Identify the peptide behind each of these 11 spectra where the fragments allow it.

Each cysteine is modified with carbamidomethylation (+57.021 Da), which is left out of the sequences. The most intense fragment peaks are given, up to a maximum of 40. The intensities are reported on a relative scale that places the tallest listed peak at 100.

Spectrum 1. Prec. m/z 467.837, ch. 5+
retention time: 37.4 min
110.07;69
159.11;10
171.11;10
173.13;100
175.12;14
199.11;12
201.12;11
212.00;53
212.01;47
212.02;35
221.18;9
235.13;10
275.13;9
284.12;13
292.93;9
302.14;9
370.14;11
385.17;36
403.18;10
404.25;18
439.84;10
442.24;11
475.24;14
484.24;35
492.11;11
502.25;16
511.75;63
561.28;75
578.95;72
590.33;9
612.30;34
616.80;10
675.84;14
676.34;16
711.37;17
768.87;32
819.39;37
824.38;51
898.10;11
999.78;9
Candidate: SLDSVVPTGETQVSSHVHYHR (0.99)
Molecular formula: C100H155N31O34
Calculated mass: 2334.1353 Da
Protein match: E3 ubiquitin-protein ligase RNF43 (RNF43, Q68DV7)
Location: 532-552
Species: Homo sapiens
Fragment annotation: a2 at 173.13 | y9(2+) at 561.28 | y15(3+) at 578.95 | imm. H at 110.07 | y8(2+) at 511.75 | y14(2+) at 819.39 | b4-18 at 385.17 | b5-18 at 484.24 | y4 at 612.30 | y13(2+) at 768.87 | y5 at 711.37 | y11(2+) M+1 at 676.34 | b5 at 502.25 | y3 at 475.24 | y1 at 175.12 | y11(2+) at 675.84 | DSV-18 internal at 284.12 | PT internal at 199.11 | b2 at 201.12 | b4 at 403.18 | PT-28 internal at 171.11 | y10-17(2+) at 616.80 | DSV internal at 302.14

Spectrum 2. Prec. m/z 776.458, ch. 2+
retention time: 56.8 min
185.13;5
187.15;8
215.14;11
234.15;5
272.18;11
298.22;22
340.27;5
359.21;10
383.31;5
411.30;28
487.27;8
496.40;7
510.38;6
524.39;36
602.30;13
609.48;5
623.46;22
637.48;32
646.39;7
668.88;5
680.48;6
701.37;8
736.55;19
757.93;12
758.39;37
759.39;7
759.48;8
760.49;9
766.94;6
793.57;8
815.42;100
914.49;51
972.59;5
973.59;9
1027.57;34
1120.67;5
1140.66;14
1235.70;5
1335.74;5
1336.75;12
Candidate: ALLLLLVGGVDQSPR with an M+1 precursor (0.90)
Molecular formula: C70H123N19O20
Calculated mass: 1549.9192 Da
Protein match: DNA replication licensing factor MCM7 (MCM7, P33993)
Location: 353-367
Species: Homo sapiens
Fragment annotation: y8 at 815.42 | y9 at 914.49 | y7 at 758.39 | b5 at 524.39 | y10 at 1027.57 | b6 at 637.48 | b4 at 411.30 | b3 at 298.22 | b7 at 736.55 | y11 at 1140.66 | y5 at 602.30 | y2 at 272.18 | y3 at 359.21 | y4 at 487.27 | y6 at 701.37 | b8 at 793.57 | a5 at 496.40 | LLL internal at 340.27 | a4 at 383.31 | b2 at 185.13 | a6 at 609.48

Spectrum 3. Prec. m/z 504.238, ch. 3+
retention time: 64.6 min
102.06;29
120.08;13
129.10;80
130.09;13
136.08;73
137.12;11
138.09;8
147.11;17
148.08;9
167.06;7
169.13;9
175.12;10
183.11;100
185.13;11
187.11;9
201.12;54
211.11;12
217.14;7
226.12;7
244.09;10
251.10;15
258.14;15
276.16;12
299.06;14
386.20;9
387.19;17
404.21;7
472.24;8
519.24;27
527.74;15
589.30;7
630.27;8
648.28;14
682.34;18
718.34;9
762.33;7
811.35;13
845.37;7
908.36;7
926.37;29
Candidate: EVDLKDYEDQQ[Deamidated]K (0.98)
Molecular formula: C64H99N15O27
Calculated mass: 1509.6835 Da
Protein match: Fibrinogen alpha chain (FGA, P02671)
Location: 191-202
Species: Homo sapiens
Fragment annotation: y1-18 at 129.10 | imm. Y at 136.08 | a2 at 201.12 | y7 at 926.37 | a1 at 102.06 | y4 at 519.24 | b6-18 at 682.34 | y3-17 at 387.19 | y1 at 147.11 | y8(2+) at 527.74 | y2-18 at 258.14 | y5 at 648.28 | y6 at 811.35 | y1-17 at 130.09 | b2-18 at 211.11 | y2 at 276.16 | DQ internal at 244.09 | y3-18 at 386.20 | y5-18 at 630.27 | DLKD internal at 472.24 | y7-18 at 908.36 | y3 at 404.21

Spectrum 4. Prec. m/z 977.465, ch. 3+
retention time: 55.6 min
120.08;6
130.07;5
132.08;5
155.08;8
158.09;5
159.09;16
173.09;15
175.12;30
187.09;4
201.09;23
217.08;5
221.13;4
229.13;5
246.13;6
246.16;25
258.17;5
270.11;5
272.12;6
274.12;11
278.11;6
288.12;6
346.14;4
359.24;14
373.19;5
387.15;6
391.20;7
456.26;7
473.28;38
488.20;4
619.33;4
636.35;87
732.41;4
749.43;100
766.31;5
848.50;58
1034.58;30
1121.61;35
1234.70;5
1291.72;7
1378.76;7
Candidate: AEADTFMFGGHDTTASGLSWVLYNLAR (0.99)
Molecular formula: C131H192N34O41S
Calculated mass: 2929.3705 Da
Fragment annotation: y6 at 749.43 | y5 at 636.35 | y7 at 848.50 | y4 at 473.28 | y9 at 1121.61 | y8 at 1034.58 | y1 at 175.12 | y2 at 246.16 | b2 at 201.09 | imm. W at 159.09 | a2 at 173.09 | y3 at 359.24 | SW internal at 274.12 | LYN internal at 391.20 | y11 at 1291.72 | y4-17 at 456.26 | y12 at 1378.76 | b3 at 272.12 | YN internal at 278.11 | imm. F at 120.08 | ADT internal at 288.12 | b4 at 387.15 | SW-28 internal at 246.13 | y1-17 at 158.09 | ADT-18 internal at 270.11 | DT internal at 217.08 | y2-17 at 229.13 | SWV internal at 373.19 | y10 at 1234.70 | b7 at 766.31 | y5-17 at 619.33 | y6-17 at 732.41 | b5 at 488.20

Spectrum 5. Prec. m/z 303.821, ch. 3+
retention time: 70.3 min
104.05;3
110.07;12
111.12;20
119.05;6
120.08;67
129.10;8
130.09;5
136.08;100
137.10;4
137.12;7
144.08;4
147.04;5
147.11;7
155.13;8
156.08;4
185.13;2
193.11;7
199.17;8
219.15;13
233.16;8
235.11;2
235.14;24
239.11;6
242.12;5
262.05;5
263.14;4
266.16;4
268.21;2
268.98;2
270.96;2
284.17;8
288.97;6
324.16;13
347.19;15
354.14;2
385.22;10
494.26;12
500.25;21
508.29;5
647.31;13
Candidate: YVFDTHK (0.99)
Molecular formula: C43H60N10O12
Calculated mass: 908.4392 Da
Protein match: Selenocysteine-specific elongation factor (EEFSEC, P57772)
Location: 584-590
Species: Homo sapiens
Fragment annotation: imm. Y at 136.08 | imm. F at 120.08 | a2 at 235.14 | y4 at 500.25 | y5 at 647.31 | y5(2+) at 324.16 | imm. H at 110.07 | y3 at 385.22 | y1-18 at 129.10 | y2 at 284.17 | y1 at 147.11 | y3(2+) at 193.11 | TH internal at 239.11 | y1-17 at 130.09 | b2 at 263.14 | y2-18 at 266.16 | DTH internal at 354.14

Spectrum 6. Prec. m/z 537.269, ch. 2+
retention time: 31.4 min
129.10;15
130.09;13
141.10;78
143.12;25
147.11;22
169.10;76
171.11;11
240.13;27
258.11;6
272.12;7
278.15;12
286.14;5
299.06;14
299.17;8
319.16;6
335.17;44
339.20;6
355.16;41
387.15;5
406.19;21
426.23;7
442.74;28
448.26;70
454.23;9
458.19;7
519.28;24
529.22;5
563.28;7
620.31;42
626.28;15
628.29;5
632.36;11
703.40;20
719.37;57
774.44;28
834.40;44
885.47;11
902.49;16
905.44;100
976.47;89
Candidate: PAADVGDIGMK (0.99)
Molecular formula: C45H76N12O16S
Calculated mass: 1072.5223 Da
Protein match: Sialic acid-binding Ig-like lectin 7 (SIGLEC7, Q9Y286)
Location: 386-396
Species: Homo sapiens
Fragment annotation: y9 at 905.44 | y10 at 976.47 | a2 at 141.10 | b2 at 169.10 | y4 at 448.26 | y7 at 719.37 | y8 at 834.40 | y3 at 335.17 | y6 at 620.31 | b4 at 355.16 | b3 at 240.13 | IG-28 internal at 143.12 | y1 at 147.11 | b7 at 626.28 | y1-18 at 129.10 | y1-17 at 130.09 | y2 at 278.15 | IG internal at 171.11 | b5 at 454.23 | a5 at 426.23 | y5 at 563.28 | DVG internal at 272.12 | AAD internal at 258.11 | ADV internal at 286.14 | DVGD internal at 387.15

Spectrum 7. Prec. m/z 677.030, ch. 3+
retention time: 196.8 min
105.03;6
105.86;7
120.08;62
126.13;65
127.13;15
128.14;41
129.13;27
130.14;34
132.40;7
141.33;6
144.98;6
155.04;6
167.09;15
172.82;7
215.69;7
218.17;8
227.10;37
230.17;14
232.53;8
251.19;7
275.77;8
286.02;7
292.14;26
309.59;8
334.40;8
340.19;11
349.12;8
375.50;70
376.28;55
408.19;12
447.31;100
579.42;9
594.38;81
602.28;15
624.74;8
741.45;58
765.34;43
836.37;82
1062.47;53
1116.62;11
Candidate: SGEALWLIPPQAYLNVEK with an M+1 precursor (0.50); or something else (0.50)
Fragment annotation: none

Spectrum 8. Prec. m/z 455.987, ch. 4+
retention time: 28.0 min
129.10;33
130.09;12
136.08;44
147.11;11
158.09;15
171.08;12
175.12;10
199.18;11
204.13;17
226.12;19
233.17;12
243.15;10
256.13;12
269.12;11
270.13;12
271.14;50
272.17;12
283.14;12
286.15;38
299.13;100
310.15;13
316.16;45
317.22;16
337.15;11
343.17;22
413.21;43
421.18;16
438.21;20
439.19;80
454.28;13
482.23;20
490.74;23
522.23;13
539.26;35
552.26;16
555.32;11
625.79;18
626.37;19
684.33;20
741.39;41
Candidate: KDGTHVVENVDATHIGK with an M+1 precursor (0.90)
Molecular formula: C77H126N24O27
Calculated mass: 1818.9224 Da
Protein match: Coagulation factor XIII A chain (F13A1, P00488)
Location: 447-463
Species: Homo sapiens
Fragment annotation: y7 at 741.39 | b5 at 539.26 | y1-18 at 129.10 | b9(2+) at 490.74 | b9-17(2+) at 482.23 | b2-18 at 226.12 | y2 at 204.13 | y3 at 317.22 | y4 at 454.28 | ATH internal at 310.15 | b5-17 at 522.23 | b3-18 at 283.14 | y1-17 at 130.09 | b5(2+) at 270.13 | y1 at 147.11 | y5 at 555.32

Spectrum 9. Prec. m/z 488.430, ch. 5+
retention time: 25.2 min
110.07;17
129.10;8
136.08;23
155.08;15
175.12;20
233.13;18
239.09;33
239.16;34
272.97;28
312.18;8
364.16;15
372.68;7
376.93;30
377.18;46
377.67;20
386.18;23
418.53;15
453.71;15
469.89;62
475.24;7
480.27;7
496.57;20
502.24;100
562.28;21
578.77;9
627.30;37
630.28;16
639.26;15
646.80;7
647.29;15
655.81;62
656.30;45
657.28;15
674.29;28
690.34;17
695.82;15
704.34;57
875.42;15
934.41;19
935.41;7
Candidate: QSHYGTPYPPGPSGHGQQSYHR (0.99)
Molecular formula: C107H148N34O33
Calculated mass: 2437.0948 Da
Protein match: CREB-regulated transcription coactivator 2 (CRTC2, Q53ET0)
Location: 528-549
Species: Homo sapiens
Fragment annotation: y14(3+) at 502.24 | y13(3+) at 469.89 | y12(2+) at 655.81 | y13(2+) at 704.34 | y11(2+) at 627.30 | b6 at 674.29 | imm. Y at 136.08 | b7(2+) at 386.18 | y4 at 562.28 | y1 at 175.12 | b7-17(2+) at 377.67 | b8 at 934.41 | y5 at 690.34 | imm. H at 110.07 | b6-17 at 657.28 | y7 at 875.42 | y13-17(2+) at 695.82 | y12-17(2+) at 647.29 | y11(3+) at 418.53 | PG internal at 155.08 | y10(2+) at 578.77 | y2 at 312.18 | y3 at 475.24 | y12-18(2+) at 646.80

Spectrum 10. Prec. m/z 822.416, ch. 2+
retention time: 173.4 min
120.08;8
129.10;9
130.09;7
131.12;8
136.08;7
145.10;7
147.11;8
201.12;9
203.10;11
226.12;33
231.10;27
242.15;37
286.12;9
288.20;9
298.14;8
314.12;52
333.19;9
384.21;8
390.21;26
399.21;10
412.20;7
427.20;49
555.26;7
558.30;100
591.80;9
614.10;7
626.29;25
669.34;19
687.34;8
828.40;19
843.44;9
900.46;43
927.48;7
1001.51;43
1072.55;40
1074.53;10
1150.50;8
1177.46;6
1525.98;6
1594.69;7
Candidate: CAVLQATGGVEPAGWK (0.99)
Molecular formula: C72H114N20O22S
Calculated mass: 1642.8137 Da
Protein match: C-type lectin domain family 14 member A (CLEC14A, Q86T13)
Location: 143-158
Species: Homo sapiens
Fragment annotation: y5 at 558.30 | y10 at 1001.51 | y9 at 900.46 | y11 at 1072.55 | LQ internal at 242.15 | PAG internal at 226.12 | y3 at 390.21 | b6-17 at 626.29 | y6-18 at 669.34 | y1-18 at 129.10 | y12-18(2+) at 591.80 | y2 at 333.19 | y8 at 843.44 | y1 at 147.11 | EPA internal at 298.14 | y6 at 687.34 | b5-17 at 555.26 | PAGW internal at 412.20 | y1-17 at 130.09

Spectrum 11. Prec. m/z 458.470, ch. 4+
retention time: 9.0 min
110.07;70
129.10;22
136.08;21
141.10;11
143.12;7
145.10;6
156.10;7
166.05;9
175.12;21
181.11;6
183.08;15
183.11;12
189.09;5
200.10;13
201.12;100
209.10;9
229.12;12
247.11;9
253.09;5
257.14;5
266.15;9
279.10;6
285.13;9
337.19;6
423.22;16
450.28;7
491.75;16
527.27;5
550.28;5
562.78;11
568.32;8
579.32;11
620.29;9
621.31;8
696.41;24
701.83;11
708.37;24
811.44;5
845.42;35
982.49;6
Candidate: DLAQYDAAHHEEFKR with an M+1 precursor (0.90)
Molecular formula: C80H116N24O26
Calculated mass: 1828.8493 Da
Protein match: Nucleobindin-1 (NUCB1, Q02818)
Location: 164-178
Species: Homo sapiens
Fragment annotation: a2 at 201.12 | imm. H at 110.07 | y6 at 845.42 | y5 at 708.37 | y1 at 175.12 | imm. Y at 136.08 | y6(2+) at 423.22 | y7(2+) at 491.75 | AQ internal at 200.10 | b2 at 229.12 | y4 at 579.32 | y9(2+) at 562.78 | y11(2+) at 701.83 | AH internal at 209.10 | y10(2+) at 620.29 | y3 at 450.28 | YD internal at 279.10 | y7 at 982.49 | AH-28 internal at 181.11 | y8(2+) at 527.27

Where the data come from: Source species: Homo sapiens. Protease for the digest: trypsin. Fragmentation | HCD.